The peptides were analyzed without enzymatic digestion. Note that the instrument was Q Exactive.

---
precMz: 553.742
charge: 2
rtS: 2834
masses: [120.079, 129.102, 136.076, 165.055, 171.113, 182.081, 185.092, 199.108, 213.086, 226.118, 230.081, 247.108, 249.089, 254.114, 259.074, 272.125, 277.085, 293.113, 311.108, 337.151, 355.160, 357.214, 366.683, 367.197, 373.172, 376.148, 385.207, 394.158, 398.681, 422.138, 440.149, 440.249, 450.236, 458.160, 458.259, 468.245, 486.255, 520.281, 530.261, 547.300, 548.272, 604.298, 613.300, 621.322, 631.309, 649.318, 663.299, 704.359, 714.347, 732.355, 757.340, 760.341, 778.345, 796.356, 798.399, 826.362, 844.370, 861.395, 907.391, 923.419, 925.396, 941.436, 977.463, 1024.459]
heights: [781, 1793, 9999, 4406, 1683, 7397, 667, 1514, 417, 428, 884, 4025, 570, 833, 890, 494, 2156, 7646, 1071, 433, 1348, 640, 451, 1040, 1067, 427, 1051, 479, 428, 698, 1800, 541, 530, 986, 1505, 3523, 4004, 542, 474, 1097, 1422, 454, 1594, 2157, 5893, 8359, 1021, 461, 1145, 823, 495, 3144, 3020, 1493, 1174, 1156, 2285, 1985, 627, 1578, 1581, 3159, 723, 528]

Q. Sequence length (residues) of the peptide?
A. Length: 9 residues.

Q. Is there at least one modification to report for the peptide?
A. Modified: yes (oxidation on M7).

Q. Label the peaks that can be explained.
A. 136.076: immonium Y, 171.113: a2, 182.081: y1, 185.092: internal PS, 199.108: b2, 249.089: internal M[+15.9949]E-CO, 254.114: internal PSS-H2O, 259.074: internal M[+15.9949]E-H2O, 272.125: internal PSS, 277.085: internal M[+15.9949]E, 293.113: y2-H2O, 311.108: internal YM[+15.9949], 355.160: b4-H2O, 373.172: b4, 385.207: internal PSSL, 394.158: y3-CH4SO, 440.149: y3-H2O, 458.160: y3, 458.259: a5, 468.245: b5-H2O, 486.255: b5, 548.272: internal PSSLY, 621.322: a6, 631.309: b6-H2O, 649.318: b6, 732.355: b7-CH4SO, 757.340: y6-CH4SO, 778.345: b7-H2O, 796.356: b7, 844.370: y7-CH4SO, 861.395: b8-CH4SO, 907.391: b8-H2O, 925.396: b8

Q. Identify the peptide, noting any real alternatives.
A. {"TPSSLYM[+15.9949]EY": "95%", "PTSSLYM[+15.9949]EY": "5%"}

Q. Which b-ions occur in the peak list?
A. b2, b4, b5, b6, b7 and b8.

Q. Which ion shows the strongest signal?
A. The peak at m/z 136.076 comes from immonium Y, that is, the immonium ion of tyrosine.

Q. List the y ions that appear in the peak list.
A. y1 and y3.